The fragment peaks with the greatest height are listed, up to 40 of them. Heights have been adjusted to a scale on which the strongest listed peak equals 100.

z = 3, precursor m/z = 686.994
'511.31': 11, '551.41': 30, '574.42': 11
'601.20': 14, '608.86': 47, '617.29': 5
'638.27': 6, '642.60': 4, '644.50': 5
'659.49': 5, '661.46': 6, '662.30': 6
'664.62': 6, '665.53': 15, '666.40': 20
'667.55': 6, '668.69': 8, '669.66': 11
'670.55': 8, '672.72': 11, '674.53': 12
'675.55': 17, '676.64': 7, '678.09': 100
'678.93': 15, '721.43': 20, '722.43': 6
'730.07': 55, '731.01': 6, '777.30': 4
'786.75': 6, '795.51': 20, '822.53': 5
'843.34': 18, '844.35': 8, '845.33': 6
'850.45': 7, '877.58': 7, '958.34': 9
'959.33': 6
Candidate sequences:
- LDAGIMEIDPNNDEQVSAK, probability 90%
Modifications: none
Chemical formula: C85H139N23O34S
Monoisotopic mass: 2057.9575 Da
Share of listed intensity explained: 39%
Organism: Bemisia tabaci
Measured neutral mass: 2057.960 Da
Order taken from the database: L1-I5, P10-K19
Annotated peaks: 551.41 y10++; 601.20 b6; 608.86 y11++; 665.53 y12++; 730.07 y13++ or b7; 795.51 y14++; 843.34 b8; 844.35 b8 isotope; 958.34 b9; 959.33 b9 isotope

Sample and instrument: The origin of the sample is Bemisia tabaci. Experimental condition: material: whole adult insects; medium: cotton seedlings. The digestion used trypsin. The data come from LTQ Orbitrap Velos. The fragment scans are low resolution (about ±0.5 m/z).